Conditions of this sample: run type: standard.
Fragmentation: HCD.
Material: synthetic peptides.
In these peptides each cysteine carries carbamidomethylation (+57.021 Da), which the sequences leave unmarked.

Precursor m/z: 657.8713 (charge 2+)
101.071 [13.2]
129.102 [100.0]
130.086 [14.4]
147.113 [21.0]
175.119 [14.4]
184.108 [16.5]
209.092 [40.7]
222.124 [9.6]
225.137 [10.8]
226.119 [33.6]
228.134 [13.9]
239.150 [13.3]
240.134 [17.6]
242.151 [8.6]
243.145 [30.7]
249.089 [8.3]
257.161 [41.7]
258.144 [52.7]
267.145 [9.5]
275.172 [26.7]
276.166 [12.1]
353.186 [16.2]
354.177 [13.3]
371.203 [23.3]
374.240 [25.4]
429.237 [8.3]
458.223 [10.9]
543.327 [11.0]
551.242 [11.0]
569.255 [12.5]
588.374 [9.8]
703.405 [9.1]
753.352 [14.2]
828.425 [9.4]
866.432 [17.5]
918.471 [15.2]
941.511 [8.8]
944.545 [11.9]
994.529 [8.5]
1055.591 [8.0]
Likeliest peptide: NKQLQDTLVQK, firm, 99%
Modified residues: none
Formula: C56H99N17O19
Intensity explained: 67%
Observed mass: 1313.728 Da
Assigned peaks: 101.071 immonium Q, 129.102 y1-H2O, 130.086 y1-NH3, 147.113 y1, 225.137 b2-H2O, 226.119 b2-NH3, 228.134 int. VQ, 242.151 int. QL, 243.145 b2, 257.161 y2-H2O, 258.144 y2-NH3, 275.172 y2, 354.177 b3-NH3, 371.203 b3, 374.240 y3, 429.237 int. DTLV, 458.223 int. LQDT, 588.374 y5, 703.405 y6, 828.425 b7, 941.511 b8, 944.545 y8, 1055.591 y9-NH3